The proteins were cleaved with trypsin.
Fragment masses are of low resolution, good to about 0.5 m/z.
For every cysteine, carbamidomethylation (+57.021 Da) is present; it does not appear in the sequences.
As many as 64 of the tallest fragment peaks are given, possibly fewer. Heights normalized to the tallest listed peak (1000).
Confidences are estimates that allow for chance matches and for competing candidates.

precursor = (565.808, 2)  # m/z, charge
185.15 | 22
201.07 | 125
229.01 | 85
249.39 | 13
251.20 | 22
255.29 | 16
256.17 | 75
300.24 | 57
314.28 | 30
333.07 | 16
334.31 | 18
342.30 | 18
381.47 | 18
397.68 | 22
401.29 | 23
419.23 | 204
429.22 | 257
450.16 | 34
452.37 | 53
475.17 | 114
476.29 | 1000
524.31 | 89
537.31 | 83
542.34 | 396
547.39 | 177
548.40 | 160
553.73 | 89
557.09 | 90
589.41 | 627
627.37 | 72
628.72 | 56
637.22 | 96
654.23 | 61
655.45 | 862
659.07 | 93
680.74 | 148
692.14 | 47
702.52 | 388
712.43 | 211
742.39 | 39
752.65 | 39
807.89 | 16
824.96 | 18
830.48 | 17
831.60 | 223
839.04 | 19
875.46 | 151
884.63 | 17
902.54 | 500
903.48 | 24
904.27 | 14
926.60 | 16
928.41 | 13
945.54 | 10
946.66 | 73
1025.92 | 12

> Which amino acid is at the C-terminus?
Arginine, i.e. R.

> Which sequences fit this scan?
DIAEILGYAR(+10.01)
Estimated probability: 99%
Other candidates: none

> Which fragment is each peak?
185.15 y1
201.07 a2
256.17 y2
300.24 b3
419.23 y3
429.22 b4
476.29 y4
524.31 b5-H2O
542.34 b5
557.09 prec-H2O^2+
589.41 y5
627.37 a6
655.45 b6
702.52 y6
712.43 b7
831.60 y7
875.46 b8
902.54 y8
903.48 y8 isotope
946.66 b9

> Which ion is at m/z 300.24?
m/z 300.24: b3, the first 3 residues (DIA), charge 1+.

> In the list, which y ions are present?
y1, y2, y3, y4, y5, y6, y7 and y8.

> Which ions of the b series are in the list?
b3, b4, b5, b6, b7, b8 and b9.